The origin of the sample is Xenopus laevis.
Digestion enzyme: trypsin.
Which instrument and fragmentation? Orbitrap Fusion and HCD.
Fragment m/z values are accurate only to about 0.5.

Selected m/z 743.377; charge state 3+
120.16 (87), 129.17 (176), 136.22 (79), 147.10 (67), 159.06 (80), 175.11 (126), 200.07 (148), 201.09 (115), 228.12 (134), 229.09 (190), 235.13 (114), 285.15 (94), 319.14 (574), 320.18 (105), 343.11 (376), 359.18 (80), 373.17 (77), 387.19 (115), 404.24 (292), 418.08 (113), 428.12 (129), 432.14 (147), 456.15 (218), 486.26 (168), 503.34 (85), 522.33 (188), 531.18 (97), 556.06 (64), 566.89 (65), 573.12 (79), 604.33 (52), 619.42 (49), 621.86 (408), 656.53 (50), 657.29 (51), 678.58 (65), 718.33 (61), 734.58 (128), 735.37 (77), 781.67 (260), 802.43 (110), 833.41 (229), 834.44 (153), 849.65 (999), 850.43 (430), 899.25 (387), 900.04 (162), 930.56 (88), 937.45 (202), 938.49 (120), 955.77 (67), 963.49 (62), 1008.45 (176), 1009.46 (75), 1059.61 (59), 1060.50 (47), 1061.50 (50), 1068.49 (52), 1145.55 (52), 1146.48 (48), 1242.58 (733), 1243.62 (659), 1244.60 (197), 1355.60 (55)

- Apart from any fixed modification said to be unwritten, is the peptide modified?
  No.

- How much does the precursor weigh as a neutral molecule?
  2227.109 Da = 3 × (m/z − 1.00728).

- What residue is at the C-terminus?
  That is arginine (R).

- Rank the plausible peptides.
  FGNIVPMNLPHATAQDVTFR, probable, 90%

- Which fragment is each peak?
  175.11,y_1
319.14,b_3
404.24,a_4
432.14,b_4
522.33,y_4
531.18,b_5
566.89,y_15^3+
573.12,y_10^2+
619.42,y_5-H2O
621.86,y_11^2+
678.58,y_12^2+
849.65,y_15^2+
899.25,y_16^2+
937.45,y_8
938.49,y_8 isotope
955.77,y_17^2+
1008.45,y_9
1009.46,y_9 isotope
1145.55,y_10
1146.48,y_10 isotope
1242.58,y_11
1243.62,y_11 isotope
1355.60,y_12